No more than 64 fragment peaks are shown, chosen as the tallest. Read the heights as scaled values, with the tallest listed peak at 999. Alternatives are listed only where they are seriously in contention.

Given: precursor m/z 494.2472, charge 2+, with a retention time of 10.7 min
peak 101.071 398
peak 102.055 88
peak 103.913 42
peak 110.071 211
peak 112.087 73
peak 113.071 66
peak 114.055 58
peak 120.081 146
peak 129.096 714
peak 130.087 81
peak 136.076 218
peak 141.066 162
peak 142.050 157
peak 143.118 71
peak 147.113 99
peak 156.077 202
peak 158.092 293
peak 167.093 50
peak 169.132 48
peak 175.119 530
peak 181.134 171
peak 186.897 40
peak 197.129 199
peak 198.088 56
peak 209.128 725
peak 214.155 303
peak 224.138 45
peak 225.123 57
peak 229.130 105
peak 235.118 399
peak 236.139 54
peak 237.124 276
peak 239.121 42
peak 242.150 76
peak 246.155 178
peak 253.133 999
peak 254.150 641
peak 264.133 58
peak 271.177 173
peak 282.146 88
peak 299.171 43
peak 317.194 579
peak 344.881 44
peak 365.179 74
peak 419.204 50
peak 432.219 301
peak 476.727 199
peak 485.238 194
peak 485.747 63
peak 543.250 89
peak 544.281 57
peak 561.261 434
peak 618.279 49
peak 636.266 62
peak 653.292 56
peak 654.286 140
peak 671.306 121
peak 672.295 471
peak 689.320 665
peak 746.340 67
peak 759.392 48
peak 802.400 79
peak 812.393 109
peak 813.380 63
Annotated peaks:
Q immonium 101.071
E immonium 102.055
R-17 immonium 112.087
a1 158.092
y1 175.119
y2-17 229.130
y2 246.155
a2 271.177
b2-17 282.146
b2 299.171
y3 317.194
y4 432.219
precursor-18^2 485.238
y5-18 543.250
y5 561.261
b5-18 653.292
b5 671.306
y6-17 672.295
y6 689.320
y7 802.400
b7 813.380
Possible sequences:
#1 [Carbamidomethyl]-QLQEDAAR (90%)
Modifications: carbamidomethylation on the N-terminus; Molecular formula: C39H66N14O16; Precursor error: +1.7 ppm; Matched intensity: 40%; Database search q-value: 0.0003; Protein: Spectrin beta chain, non-erythrocytic 1 (SPTBN1, Q01082); Taxon: Homo sapiens; Precursor neutral mass: 986.480 Da

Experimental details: Sample species: Homo sapiens. The sample: strain: U2OS; material: cells; genotype: stable expression of 3xFlag-tagged C3orf33; treatment: anti-Flag affinity purification; medium: DMEM high glucose with 10% FBS; extract: anti-Flag bead eluate (3xFlag peptide competition). The enzyme used for digestion was trypsin. The measurements were made on Q Exactive.